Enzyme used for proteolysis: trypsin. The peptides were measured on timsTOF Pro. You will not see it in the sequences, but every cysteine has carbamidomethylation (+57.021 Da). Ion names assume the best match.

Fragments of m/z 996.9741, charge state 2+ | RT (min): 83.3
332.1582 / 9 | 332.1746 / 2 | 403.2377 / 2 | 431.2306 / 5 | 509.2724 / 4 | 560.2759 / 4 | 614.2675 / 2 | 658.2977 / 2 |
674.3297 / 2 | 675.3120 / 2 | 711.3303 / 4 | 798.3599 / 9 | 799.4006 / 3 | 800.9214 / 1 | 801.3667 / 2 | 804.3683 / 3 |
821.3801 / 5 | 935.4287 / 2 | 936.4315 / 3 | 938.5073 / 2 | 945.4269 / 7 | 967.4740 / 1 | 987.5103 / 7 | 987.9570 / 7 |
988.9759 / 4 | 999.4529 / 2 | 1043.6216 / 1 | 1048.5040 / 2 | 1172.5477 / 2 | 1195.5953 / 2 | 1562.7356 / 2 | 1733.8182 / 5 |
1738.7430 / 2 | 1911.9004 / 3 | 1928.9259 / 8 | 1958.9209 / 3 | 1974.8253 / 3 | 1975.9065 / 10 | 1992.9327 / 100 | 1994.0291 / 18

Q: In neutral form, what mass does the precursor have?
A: 1991.934 Da, from (m/z − 1.00728) × 2.

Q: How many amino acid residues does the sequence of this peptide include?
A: 18 residues in total.

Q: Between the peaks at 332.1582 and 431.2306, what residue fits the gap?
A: Measured gap 99.0724 versus residue mass 99.0684: a match to valine (V).

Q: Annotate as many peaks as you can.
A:
y5: 509.2724
y7: 711.3303
y8: 798.3599
y9: 945.4269
y11: 1172.5477
y14: 1562.7356
b3: 332.1582
b4: 431.2306
b5: 560.2759
b6: 674.3297
b7: 821.3801
b8: 935.4287
b9: 1048.5040
b10: 1195.5953
b7-NH3: 804.3683
a4: 403.2377
precursor-H2O++: 987.9570
precursor: 1992.9327

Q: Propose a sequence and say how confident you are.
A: LM(ox)AVENFNLFSSDGYAAK, probability 0.99

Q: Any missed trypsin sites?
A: None.

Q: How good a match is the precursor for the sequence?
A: We calculate m/z 996.9722, so the error is +1.9 ppm.

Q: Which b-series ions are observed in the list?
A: b3, b4, b5, b6, b7, b8, b9 and b10.